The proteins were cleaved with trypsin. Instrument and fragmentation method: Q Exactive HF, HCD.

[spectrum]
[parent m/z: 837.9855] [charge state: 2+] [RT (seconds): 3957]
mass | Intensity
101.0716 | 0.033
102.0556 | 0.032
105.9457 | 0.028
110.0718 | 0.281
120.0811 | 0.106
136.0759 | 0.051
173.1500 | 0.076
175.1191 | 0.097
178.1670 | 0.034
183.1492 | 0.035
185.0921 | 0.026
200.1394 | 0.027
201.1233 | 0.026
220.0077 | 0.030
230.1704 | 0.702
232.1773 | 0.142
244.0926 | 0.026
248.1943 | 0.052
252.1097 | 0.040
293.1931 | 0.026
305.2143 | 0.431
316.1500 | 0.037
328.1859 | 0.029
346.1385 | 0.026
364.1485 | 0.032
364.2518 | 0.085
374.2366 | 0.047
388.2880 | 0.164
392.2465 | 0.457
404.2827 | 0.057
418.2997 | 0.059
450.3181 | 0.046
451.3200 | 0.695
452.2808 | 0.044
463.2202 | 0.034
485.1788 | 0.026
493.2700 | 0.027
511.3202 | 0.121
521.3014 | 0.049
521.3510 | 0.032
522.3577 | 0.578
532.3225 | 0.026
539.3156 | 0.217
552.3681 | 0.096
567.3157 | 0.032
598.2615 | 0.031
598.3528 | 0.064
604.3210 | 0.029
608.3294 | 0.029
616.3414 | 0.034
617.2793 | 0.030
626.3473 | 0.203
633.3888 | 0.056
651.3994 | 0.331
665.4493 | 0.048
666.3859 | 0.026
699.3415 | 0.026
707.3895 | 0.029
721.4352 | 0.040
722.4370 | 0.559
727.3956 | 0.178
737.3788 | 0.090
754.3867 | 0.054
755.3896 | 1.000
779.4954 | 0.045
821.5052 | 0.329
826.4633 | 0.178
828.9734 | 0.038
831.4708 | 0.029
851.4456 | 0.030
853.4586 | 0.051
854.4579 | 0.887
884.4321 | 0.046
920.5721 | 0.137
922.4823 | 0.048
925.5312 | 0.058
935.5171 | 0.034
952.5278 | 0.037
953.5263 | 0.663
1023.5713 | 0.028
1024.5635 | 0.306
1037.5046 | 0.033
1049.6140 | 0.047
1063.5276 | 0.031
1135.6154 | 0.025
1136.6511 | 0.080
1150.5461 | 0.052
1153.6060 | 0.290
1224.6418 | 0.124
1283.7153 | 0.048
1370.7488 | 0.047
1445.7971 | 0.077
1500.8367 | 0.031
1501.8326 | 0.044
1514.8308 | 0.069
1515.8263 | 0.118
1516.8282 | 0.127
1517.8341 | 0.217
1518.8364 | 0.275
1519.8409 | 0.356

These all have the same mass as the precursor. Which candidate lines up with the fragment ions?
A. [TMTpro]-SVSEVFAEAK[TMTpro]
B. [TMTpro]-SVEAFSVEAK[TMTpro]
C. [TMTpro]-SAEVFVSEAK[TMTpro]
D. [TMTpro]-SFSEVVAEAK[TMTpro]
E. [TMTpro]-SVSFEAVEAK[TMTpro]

[TMTpro]-SFSEVVAEAK[TMTpro], candidate D.

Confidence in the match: 0.99
Fragment annotation: 755.3896 is b4, 854.4579 is b5, 451.3200 is y1, 953.5263 is b6, 522.3577 is y2, 722.4370 is y4, 392.2465 is b1, 305.2143 is cleaved tag, 651.3994 is y3, 821.5052 is y5, 1024.5635 is b7, 1153.6060 is b8, 539.3156 is b2, 626.3473 is b3, 826.4633 is a5, 727.3956 is a4, 920.5721 is y6, 1224.6418 is b9, 511.3202 is a2, 120.0811 is imm. F, 737.3788 is b4-H2O, 364.2518 is a1, 1136.6511 is y8, 598.3528 is a3, 925.5312 is a6, 633.3888 is y3-H2O, 521.3014 is b2-H2O, 1283.7153 is y9, 1049.6140 is y7, 452.2808 is y6-NH3²⁺, 828.9734 is p-H2O²⁺, 316.1500 is int(SEV), 463.2202 is int(FSEV), 935.5171 is b6-H2O, 102.0556 is imm. E, 364.1485 is int(FSE), 328.1859 is int(EVV), 346.1385 is int(FSE-H2O)